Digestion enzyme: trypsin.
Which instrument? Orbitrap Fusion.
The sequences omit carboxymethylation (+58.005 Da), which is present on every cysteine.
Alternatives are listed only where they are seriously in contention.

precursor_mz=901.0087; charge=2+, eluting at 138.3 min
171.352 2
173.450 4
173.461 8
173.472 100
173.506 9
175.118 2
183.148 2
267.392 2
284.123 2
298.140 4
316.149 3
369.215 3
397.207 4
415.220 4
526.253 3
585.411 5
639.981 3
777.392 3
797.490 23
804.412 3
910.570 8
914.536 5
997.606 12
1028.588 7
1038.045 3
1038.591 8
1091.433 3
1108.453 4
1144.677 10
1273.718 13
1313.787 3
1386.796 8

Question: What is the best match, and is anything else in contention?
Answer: LDSVIEFSIPDALLIR
Match probability: 99%
Alternative assignments: none

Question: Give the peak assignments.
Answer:
y1 175.12
internal-PDA 284.12
b3-H2O 298.14
b3 316.15
b4-H2O 397.21
b4 415.22
y5 585.41
y7 797.49
b7 804.41
y8 910.57
y9 997.61
y10 1144.68
y11 1273.72
y12 1386.80

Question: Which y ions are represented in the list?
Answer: y1, y5, y7, y8, y9, y10, y11 and y12.